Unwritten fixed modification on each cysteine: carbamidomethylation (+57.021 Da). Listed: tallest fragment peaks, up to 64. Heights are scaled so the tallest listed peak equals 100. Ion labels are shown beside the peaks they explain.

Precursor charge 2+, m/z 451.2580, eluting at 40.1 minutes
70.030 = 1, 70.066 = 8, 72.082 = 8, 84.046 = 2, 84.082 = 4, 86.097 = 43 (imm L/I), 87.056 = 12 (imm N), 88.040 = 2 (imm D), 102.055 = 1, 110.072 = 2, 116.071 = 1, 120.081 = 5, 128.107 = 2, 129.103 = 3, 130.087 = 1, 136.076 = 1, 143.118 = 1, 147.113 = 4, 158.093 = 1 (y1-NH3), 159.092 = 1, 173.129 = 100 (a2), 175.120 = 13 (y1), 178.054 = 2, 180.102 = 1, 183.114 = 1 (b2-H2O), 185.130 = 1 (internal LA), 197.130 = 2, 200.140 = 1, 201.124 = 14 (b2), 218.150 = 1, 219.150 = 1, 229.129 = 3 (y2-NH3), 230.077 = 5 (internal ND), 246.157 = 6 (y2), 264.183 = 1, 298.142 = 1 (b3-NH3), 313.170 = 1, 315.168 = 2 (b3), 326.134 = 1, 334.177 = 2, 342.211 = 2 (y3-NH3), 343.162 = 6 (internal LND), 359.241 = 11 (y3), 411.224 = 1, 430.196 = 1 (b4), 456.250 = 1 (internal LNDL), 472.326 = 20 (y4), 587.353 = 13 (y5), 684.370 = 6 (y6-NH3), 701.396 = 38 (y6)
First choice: SLNDLLAR
Probability: 0.99
Not ruled out: n/a
Elemental formula: C38H68N12O13; Monoisotopic mass: 900.5029 Da; Precursor error: -1.6 ppm; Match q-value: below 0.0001; Source protein: Gfo/Idh/MocA-like oxidoreductase N-terminal domain-containing protein (FUG_LOCUS477510, A0A2H3HBW3); Taxon: Gibberella zeae

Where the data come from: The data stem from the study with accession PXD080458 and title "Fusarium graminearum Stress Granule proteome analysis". Species sampled: Fusarium graminearum. Protease for the digest: trypsin. The instrument in this experiment was Q Exactive.